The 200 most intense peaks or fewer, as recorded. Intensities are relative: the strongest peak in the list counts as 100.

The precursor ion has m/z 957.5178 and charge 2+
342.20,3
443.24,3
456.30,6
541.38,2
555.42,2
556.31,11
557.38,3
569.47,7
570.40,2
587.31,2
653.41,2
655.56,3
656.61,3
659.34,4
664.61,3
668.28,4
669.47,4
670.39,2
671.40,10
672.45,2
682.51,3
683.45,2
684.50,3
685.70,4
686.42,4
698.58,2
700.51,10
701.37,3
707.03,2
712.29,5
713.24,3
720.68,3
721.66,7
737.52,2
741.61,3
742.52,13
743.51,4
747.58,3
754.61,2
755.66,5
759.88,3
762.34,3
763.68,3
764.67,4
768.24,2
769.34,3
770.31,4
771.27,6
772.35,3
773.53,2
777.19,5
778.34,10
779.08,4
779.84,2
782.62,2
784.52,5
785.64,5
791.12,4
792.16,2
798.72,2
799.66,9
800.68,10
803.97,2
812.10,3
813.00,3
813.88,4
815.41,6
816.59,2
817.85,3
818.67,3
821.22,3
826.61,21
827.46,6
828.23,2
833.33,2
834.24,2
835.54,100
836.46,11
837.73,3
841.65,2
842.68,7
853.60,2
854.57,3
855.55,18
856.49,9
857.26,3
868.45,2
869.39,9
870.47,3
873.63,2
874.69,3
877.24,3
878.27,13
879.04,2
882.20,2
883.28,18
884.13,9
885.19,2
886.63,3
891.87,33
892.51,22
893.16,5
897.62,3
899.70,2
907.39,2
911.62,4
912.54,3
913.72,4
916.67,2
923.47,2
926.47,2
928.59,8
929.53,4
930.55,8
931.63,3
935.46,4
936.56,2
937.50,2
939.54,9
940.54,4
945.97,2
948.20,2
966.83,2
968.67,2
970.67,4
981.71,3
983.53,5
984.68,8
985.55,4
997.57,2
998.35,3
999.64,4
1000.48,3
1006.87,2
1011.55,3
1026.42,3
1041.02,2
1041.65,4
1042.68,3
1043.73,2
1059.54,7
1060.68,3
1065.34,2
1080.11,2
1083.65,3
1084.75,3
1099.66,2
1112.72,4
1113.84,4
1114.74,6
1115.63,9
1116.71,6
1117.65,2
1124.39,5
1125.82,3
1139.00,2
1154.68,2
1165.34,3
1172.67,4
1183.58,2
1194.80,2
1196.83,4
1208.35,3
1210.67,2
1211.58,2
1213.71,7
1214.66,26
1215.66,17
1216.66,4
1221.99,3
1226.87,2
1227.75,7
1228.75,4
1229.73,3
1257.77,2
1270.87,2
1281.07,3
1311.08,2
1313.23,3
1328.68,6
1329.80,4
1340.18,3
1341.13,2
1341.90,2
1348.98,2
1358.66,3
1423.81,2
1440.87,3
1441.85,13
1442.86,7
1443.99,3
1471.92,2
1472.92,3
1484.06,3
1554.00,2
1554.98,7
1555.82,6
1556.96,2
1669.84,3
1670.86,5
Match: GKDAALN(deam)AIEMVNLLDII - 98%
Error: +1.6 ppm
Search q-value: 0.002
Neutral mass: 1913.021 Da
Order not fixed by the main ion series: G1-A5
Peak labels: b5 443.24; b6 556.31; b6 isotope 557.38; b7-18 653.41; b7 671.40; b7 isotope 672.45; y6-18 682.51; y6 700.51; y6 isotope 701.37; b8 742.52; b8 isotope 743.51; y7 799.66; b16-18^2+ 826.61; b16^2+ 835.54; b9 855.55; b9 isotope 856.49; b17^2+ 891.87; y8 930.55; y8 isotope 931.63; b10 984.68; b10 isotope 985.55; y9-18 1041.65; b11 1115.63; b11 isotope 1116.71; y10-18 1154.68; b12 1214.66; b12 isotope 1215.66; b13 1328.68; b13 isotope 1329.80; b14-18 1423.81; b14 1441.85; b14 isotope 1442.86; y13 1471.92; b15 1554.98; b15 isotope 1555.82; b16 1669.84

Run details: Recorded for this sample: run type: fraction series; organism: Methanosaeta and Candidatus Velamenicoccus archaeovorus (enrichment culture); material: cells; medium: methanogenic medium with limonene as carbon source; fraction: gel slice 10. Digestion of the proteins employed trypsin. The spectra come from LTQ Orbitrap Velos, and fragmentation was by CID. MS2 resolution: low (0.5 m/z tolerance).